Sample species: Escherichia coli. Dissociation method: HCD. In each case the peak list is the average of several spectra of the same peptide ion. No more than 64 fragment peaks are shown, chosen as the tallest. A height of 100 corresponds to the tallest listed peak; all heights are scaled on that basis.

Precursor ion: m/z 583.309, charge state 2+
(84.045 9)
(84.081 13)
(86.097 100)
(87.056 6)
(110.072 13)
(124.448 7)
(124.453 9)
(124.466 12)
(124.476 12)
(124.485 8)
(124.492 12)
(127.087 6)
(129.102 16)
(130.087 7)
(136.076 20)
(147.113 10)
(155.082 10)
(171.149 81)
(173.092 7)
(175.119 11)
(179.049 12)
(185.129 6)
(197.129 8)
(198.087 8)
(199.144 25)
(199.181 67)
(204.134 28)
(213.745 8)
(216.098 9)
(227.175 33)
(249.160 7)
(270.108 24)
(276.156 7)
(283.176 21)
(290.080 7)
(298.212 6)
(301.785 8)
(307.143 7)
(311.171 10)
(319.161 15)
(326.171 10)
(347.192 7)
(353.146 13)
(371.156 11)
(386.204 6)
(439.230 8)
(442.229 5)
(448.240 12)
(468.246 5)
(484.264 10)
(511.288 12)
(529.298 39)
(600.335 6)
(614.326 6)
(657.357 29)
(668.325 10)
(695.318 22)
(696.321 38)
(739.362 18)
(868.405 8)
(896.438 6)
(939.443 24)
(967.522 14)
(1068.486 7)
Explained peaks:
ion	m/z
y1 +K	147.113
y2 +D[+14.0157]	276.156
y3 +A	347.192
y4 +T	448.240
y6 +GY	668.325
y7 +A	739.362
y8 +E	868.405
y9 +A	939.443
b2 +LL	227.175
b3 +A	298.212
y1-18	129.102
y1-17	130.087
a2	199.181
imm(E-18)	84.045
imm(K-17)	84.081
imm(L/I)	86.097
imm(Y)	136.076
Top hit: LLAEAGYTAD[+14.0157]K
Reliability: confident, 99%
Mods: methylation on D10; Theoretical neutral mass: 1164.6027 Da; Matched intensity: 36%; Bond coverage: 8 of 10; Order not shown by the fragments: G6-Y7